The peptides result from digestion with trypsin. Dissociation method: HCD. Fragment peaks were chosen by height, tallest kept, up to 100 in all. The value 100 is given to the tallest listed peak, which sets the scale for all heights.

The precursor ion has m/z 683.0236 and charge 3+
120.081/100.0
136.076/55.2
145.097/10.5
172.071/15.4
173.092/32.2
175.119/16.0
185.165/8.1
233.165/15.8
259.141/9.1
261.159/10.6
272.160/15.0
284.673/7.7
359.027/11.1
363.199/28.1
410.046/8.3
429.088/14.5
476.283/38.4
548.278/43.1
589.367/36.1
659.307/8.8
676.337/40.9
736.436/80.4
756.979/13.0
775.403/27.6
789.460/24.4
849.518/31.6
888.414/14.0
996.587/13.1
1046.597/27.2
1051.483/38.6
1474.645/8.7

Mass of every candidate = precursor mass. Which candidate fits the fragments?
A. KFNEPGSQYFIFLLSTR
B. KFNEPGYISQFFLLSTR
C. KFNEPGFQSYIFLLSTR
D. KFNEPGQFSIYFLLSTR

A
A count of matched b and y ions gives 9 for A, 5 for B, 6 for C and 5 for D.

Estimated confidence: 99%
What each peak is: 120.081 Imm-F, 736.436 y6, 136.076 Imm-Y, 1051.483 b9, 476.283 y4, 589.367 y5, 849.518 y7, 363.199 y3, 175.119 y1, 233.165 int. FI-CO, 888.414 b8, 996.587 y8, 261.159 int. FI, 259.141 b2-NH3